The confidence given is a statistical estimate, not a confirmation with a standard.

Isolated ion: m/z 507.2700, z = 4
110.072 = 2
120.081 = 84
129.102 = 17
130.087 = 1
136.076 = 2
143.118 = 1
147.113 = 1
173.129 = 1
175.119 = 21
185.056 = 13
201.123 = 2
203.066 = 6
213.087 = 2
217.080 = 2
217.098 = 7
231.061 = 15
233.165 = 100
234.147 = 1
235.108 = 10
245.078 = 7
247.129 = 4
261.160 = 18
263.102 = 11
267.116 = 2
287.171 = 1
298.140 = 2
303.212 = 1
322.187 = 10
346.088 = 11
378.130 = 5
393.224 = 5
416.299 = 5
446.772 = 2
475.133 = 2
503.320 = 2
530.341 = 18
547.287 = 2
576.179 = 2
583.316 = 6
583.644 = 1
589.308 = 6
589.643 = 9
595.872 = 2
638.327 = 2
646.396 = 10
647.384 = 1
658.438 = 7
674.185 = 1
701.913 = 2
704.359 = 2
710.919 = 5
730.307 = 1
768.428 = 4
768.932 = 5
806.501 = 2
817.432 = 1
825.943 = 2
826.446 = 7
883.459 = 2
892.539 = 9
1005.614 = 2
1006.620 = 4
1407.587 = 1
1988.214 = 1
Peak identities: {"120.081": "immonium F", "173.129": "int(IS-CO)", "175.119": "y1", "201.123": "int(IS)", "203.066": "int(DD-CO)", "217.080": "int(DE-CO)", "217.098": "int(SF-H2O)", "231.061": "int(DD)", "233.165": "a2", "235.108": "int(SF)", "245.078": "int(DE)", "261.160": "b2", "263.102": "int(FD)", "287.171": "int(TGK)", "303.212": "y2", "346.088": "int(DDD)", "378.130": "int(FDD)", "416.299": "y3", "446.772": "y7²⁺", "475.133": "int(DDDE)", "503.320": "y8²⁺", "530.341": "y4", "589.308": "y15³⁺", "589.643": "y15³⁺ M+1", "595.872": "y10²⁺", "638.327": "y16³⁺", "646.396": "y11²⁺", "658.438": "y5", "701.913": "y12-H2O²⁺", "710.919": "y12²⁺", "768.428": "y13²⁺", "768.932": "y13²⁺ M+1", "817.432": "y14-NH3²⁺", "825.943": "y14²⁺", "883.459": "y15²⁺", "892.539": "y7", "1005.614": "y8"}
Top hit: LFDDDETGKISFKNLKR
P(correct): 0.99
Mods: none
Bonds covered: 14 of 16

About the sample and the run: The sample analysed here came from Homo sapiens. Enzymatic digestion was performed using trypsin. Peptide fragmentation: HCD.